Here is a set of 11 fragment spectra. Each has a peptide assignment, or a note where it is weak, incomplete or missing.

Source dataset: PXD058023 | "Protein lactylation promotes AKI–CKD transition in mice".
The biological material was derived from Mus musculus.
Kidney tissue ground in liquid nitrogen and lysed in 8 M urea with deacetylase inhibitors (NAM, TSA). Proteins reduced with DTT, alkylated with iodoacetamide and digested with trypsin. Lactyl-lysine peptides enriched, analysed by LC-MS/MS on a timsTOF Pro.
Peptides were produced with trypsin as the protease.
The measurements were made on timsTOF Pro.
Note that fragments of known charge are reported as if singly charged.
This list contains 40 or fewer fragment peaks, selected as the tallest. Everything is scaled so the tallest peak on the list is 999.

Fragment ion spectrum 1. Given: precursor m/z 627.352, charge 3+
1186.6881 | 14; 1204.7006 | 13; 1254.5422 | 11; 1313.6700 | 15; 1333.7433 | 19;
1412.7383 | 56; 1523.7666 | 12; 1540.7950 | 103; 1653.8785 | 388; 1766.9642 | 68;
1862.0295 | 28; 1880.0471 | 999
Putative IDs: unassigned
Measured neutral mass: 1879.034 Da

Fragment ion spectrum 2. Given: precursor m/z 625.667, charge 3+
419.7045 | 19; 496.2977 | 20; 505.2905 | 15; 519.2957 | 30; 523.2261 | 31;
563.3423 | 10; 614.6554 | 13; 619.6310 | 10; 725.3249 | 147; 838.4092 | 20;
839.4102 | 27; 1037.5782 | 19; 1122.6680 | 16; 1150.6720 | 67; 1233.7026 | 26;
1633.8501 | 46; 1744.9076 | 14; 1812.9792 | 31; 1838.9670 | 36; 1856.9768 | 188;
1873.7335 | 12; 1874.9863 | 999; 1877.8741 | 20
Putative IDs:
#1 LQMK(hib)HLSLLTTM(ox)SNR (35%)
Measured neutral mass: 1873.979 Da
Fragment ions: 419.7045: y7++, 519.2957: b8++, 523.2261: y4, 725.3249: y6, 838.4092: y7, 1037.5782: b8, 1122.6680: a9, 1150.6720: b9, 1233.7026: b10-H2O, 1633.8501: y13, 1874.9863: precursor

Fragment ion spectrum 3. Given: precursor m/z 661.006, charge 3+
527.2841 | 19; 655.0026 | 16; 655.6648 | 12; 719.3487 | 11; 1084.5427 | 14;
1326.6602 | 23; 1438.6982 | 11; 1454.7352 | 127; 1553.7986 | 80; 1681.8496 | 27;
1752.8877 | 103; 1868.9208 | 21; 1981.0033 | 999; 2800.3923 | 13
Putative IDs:
#1 LDAQVQELHAK(hib)VSEGDR (35%)
Measured neutral mass: 1979.996 Da
Fragment ions: 527.2841: b5, 655.0026: precursor-H2O+++, 719.3487: y12-NH3++, 1084.5427: y9, 1326.6602: y11, 1454.7352: y12, 1553.7986: y13, 1681.8496: y14, 1752.8877: y15, 1981.0033: precursor

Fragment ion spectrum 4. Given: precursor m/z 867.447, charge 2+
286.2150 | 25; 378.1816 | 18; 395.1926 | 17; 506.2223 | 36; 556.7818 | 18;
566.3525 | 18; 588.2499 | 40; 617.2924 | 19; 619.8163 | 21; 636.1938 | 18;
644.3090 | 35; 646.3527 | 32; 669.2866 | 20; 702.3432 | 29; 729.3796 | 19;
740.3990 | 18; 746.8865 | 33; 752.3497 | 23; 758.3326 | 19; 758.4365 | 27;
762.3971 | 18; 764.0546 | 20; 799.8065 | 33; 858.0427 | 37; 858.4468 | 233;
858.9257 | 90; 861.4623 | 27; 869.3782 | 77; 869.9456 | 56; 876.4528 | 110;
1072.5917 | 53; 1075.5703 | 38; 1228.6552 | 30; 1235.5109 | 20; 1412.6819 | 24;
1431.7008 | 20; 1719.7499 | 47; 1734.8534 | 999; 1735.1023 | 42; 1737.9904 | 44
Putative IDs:
#1 EFTQGVK(hib)PDWTIAR (40%)
Measured neutral mass: 1732.879 Da
Fragment ions: 506.2223: b4, 644.3090: b6-H2O, 729.3796: y12++, 858.4468: y7, 858.9257: precursor-NH3++, 876.4528: b7, 1072.5917: y8, 1228.6552: y10

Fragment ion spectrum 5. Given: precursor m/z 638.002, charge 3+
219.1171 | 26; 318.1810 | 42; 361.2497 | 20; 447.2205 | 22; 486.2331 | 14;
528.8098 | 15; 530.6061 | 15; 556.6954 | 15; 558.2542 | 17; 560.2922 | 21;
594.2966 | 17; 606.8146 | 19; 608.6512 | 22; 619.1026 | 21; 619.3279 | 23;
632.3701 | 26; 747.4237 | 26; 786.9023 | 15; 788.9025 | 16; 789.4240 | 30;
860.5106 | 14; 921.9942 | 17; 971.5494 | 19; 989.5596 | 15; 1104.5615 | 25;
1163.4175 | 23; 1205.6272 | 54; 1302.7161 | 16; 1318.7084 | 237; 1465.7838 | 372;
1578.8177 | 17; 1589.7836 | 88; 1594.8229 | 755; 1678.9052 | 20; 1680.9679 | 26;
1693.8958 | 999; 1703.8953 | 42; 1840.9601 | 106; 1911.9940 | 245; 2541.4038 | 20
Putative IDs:
#1 AFVEFLTDEIKEEK(hib)K (90%)
Mods: hydroxyisobutyrylation on K14
Explained intensity: 86%
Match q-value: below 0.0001
Measured neutral mass: 1910.984 Da
Order taken from the database: K14-K15
Fragment ions: 219.1171: b2, 318.1810: b3, 361.2497: y2, 447.2205: b4, 594.2966: b5, 619.3279: y4, 747.4237: y5, 788.9025: y12-H2O++, 860.5106: y6, 971.5494: y7-H2O, 989.5596: y7, 1104.5615: y8, 1205.6272: y9, 1318.7084: y10, 1465.7838: y11, 1594.8229: y12, 1693.8958: y13, 1840.9601: y14, 1911.9940: precursor

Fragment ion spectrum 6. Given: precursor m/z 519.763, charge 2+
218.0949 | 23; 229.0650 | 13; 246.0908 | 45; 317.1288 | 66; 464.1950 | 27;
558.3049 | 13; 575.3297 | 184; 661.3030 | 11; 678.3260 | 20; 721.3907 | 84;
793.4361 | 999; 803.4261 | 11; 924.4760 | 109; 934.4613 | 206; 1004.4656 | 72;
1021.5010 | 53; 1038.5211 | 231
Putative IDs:
#1 NMAFK(hib)WR (90%)
Mods: hydroxyisobutyrylation on K5
Explained intensity: 80%
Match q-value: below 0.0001
Measured neutral mass: 1037.511 Da
Order taken from the database: W6-R7
Fragment ions: 218.0949: a2, 229.0650: b2-NH3, 246.0908: b2, 317.1288: b3, 464.1950: b4, 558.3049: y3-NH3, 575.3297: y3, 661.3030: b5-NH3, 678.3260: b5, 793.4361: y5, 924.4760: y6, 1038.5211: precursor

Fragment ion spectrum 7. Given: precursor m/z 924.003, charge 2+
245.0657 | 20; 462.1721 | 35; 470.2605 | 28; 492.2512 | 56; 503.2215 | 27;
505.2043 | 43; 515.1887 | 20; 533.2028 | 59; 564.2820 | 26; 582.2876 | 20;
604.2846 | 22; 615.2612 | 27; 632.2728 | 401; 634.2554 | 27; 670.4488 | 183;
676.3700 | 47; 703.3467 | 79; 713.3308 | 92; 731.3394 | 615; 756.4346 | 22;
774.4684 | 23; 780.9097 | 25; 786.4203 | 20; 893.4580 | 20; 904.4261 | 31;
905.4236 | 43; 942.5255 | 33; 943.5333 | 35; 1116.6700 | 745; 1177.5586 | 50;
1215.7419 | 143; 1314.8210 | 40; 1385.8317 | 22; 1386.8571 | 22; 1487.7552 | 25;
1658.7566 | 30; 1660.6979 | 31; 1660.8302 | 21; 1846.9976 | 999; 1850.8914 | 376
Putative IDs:
#1 TC(cam)AEAVVPSYVPIVK(hib)K (20%)
#2 TC(cam)AEAVVPSYVPIVKK(hib) (15%)
Measured neutral mass: 1845.991 Da
Fragment ions (top candidate): 462.1721: b4, 515.1887: b5-H2O, 533.2028: b5, 632.2728: b6, 670.4488: y5, 703.3467: a7, 713.3308: b7-H2O, 731.3394: b7, 1116.6700: y9, 1177.5586: b11, 1215.7419: y10, 1314.8210: y11, 1385.8317: y12, 1846.9976: precursor

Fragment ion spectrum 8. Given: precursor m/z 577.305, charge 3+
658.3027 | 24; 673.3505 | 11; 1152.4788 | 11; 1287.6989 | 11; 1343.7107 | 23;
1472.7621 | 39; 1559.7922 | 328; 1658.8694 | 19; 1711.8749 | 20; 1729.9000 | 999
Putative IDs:
#1 AVSLFFNWK(hib)QEFK (20%)
#2 AVSLFFNWKQEFK(hib) (15%)
Measured neutral mass: 1728.893 Da
Fragment ions (top candidate): 1472.7621: y10, 1559.7922: y11, 1658.8694: y12, 1729.9000: precursor

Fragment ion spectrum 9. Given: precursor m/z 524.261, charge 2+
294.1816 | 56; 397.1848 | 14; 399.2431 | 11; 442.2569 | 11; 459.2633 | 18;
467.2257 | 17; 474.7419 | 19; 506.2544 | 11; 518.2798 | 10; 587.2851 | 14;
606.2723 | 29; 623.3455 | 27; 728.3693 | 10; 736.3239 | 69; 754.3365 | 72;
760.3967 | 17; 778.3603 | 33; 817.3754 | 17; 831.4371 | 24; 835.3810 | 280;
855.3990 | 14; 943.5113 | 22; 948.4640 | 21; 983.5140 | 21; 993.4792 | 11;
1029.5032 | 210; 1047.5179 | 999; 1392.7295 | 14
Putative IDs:
#1 ESAHK(hib)DFK (40%)
Measured neutral mass: 1046.507 Da
Fragment ions: 294.1816: y2, 623.3455: y4, 736.3239: b6-H2O, 754.3365: b6, 760.3967: y5, 831.4371: y6, 1047.5179: precursor

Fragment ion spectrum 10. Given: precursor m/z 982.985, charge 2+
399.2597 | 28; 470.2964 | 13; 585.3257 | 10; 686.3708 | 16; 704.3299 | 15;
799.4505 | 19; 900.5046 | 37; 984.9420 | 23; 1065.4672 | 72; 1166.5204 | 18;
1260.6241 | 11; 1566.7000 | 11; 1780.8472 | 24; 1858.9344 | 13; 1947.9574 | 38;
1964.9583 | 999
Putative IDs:
#1 VK(hib)QDM(ox)PPPGGYGPIDYK at M+1 (40%)
Measured neutral mass: 1963.955 Da (M+1 peak)
Fragment ions: 704.3299: b5, 1260.6241: y12

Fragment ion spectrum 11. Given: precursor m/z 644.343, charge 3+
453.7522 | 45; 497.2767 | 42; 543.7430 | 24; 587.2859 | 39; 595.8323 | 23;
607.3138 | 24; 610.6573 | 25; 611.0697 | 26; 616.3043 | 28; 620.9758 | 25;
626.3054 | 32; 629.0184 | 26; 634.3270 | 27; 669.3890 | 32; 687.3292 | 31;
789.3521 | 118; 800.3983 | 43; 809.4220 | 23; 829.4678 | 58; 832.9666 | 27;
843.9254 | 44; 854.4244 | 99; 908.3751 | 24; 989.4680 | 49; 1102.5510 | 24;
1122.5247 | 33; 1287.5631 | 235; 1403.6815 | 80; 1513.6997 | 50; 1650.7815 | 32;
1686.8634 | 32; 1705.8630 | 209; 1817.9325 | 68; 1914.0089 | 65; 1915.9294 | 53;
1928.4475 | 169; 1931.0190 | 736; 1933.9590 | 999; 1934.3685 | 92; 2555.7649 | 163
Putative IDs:
#1 LLSK(hib)TAELSLDQFHDK (40%)
Measured neutral mass: 1930.007 Da
Fragment ions: 616.3043: y10++, 789.3521: y6, 800.3983: y13-H2O++, 829.4678: b7, 843.9254: y14-H2O++, 989.4680: y8, 1102.5510: y9, 1403.6815: y12, 1817.9325: y15, 1931.0190: precursor